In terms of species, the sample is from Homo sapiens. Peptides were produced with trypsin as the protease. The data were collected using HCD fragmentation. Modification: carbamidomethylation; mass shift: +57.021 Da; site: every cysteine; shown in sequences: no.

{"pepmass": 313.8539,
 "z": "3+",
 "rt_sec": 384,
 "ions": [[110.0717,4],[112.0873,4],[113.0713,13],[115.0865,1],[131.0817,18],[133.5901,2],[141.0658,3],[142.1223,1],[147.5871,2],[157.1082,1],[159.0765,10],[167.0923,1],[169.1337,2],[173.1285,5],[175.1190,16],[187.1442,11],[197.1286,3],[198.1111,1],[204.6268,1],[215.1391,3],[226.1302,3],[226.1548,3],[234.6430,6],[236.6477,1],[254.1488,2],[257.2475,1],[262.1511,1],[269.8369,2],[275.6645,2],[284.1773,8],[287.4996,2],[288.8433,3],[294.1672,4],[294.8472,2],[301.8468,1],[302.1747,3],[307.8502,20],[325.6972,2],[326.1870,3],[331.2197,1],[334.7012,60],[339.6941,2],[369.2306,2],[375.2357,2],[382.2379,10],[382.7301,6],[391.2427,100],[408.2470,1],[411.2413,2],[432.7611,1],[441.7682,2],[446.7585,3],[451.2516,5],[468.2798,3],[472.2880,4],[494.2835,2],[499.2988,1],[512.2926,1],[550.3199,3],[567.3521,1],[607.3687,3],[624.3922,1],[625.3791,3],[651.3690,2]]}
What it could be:
1. GTLTVHRR | 0.99
Mods: none | Formula: C39H70N16O11 | Calculated monoisotopic mass: 938.5410 Da | Mass error: -1.2 ppm | Protein match: RB-associated KRAB zinc finger protein (RBAK, Q9NYW8) | Protein's organism: Homo sapiens | Precursor neutral mass: 938.540 Da
Ion assignments:
* 391.2427 = y6++
* 334.7012 = y5++
* 307.8502 = precursor-H2O+++
* 131.0817 = a2+
* 175.1190 = y1+
* 187.1442 = internal TL-CO
* 382.2379 = y6-H2O++
* 159.0765 = b2+
* 284.1773 = y4++
* 234.6430 = y3++
* 382.7301 = y6-NH3++
* 451.2516 = y3-NH3+
* 294.1672 = internal HR
* 110.0717 = immonium H
* 112.0873 = immonium R-NH3
* 141.0658 = b2-H2O+
* 550.3199 = y4-NH3+
* 326.1870 = y5-NH3++
* 215.1391 = internal TL
* 468.2798 = y3+
* 226.1302 = y3-NH3++
* 197.1286 = internal TL-H2O
* 441.7682 = y7++
* 651.3690 = y5-NH3+
* 254.1488 = b3-H2O+
* 275.6645 = y4-NH3++
* 325.6972 = y5-H2O++
* 494.2835 = internal TVHR
* 294.8472 = y7+++
* 432.7611 = y7-H2O++
* 157.1082 = y1-H2O+
* 567.3521 = y4+
* 331.2197 = y2+